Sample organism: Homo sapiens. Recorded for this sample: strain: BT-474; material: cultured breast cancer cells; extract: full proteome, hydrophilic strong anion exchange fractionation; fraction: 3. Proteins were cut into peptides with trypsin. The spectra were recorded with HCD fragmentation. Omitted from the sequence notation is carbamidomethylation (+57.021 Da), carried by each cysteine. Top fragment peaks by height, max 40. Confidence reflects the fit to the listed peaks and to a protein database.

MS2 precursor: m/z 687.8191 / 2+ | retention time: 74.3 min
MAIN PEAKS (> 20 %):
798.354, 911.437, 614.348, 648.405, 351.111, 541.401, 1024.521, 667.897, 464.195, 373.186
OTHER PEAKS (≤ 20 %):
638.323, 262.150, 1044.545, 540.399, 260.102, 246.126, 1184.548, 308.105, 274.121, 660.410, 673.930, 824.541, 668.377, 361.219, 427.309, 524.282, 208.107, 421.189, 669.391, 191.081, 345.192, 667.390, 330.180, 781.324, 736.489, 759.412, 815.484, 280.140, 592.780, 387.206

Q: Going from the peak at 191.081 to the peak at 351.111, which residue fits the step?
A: A difference of 160.030 is observed; it matches cysteine (C) with carbamidomethylation, residue mass 160.031.

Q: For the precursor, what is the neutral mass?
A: 1373.624 Da, obtained as 2 × (m/z − 1.00728).

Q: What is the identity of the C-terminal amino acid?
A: Arginine, R.

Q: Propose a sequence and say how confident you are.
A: (+43.01)-FCLICNYVSR
Probability correct: 0.99
Runners-up: none

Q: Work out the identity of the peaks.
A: 191.081 (b1), 246.126 (internal-CL-CO), 262.150 (y2), 274.121 (internal-CL), 351.111 (b2), 361.219 (y3), 387.206 (internal-CLI), 464.195 (b3), 524.282 (y4), 592.780 (y9^2), 638.323 (y5), 781.324 (y6-NH3), 798.354 (y6), 911.437 (y7), 1024.521 (y8), 1184.548 (y9)

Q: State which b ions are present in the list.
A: b1, b2 and b3.

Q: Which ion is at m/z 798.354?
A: m/z: 798.354 | Ion: y6 | Description: the last 6 residues (CNYVSR), charge 1+